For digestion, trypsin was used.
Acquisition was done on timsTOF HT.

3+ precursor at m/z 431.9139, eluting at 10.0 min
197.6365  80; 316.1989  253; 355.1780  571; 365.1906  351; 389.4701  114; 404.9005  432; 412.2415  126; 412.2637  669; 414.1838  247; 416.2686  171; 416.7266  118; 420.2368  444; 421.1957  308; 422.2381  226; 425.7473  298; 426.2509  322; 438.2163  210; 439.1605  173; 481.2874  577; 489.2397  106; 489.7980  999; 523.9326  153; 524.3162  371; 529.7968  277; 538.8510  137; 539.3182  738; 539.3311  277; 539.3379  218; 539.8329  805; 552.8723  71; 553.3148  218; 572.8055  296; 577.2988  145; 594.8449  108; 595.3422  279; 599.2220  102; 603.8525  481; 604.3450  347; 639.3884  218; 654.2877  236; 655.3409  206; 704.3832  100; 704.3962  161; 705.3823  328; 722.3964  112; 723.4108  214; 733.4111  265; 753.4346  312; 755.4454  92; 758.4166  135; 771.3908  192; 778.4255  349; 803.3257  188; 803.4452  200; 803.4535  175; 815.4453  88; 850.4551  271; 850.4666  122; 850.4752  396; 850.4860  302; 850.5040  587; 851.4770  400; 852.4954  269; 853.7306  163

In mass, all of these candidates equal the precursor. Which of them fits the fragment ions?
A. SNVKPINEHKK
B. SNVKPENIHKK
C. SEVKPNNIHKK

C: SEVKPNNIHKK. b and y ion matches: 5 for A, 4 for B and 9 for C.

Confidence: high, 99%
Assignments: int NIH (365.1906), y(3) (412.2637), y(7)++ (425.7473), y(7)++ iso1 (426.2509), y(8)-NH3++ (481.2874), y(8)++ (489.7980), y(9)++ (539.3311), y(10)-H2O++ (594.8449), y(10)-NH3++ (595.3422), y(10)++ (603.8525), y(5) (639.3884), b(6) (655.3409), int PNNIHK (704.3832), y(6) (753.4346), y(7) (850.4860)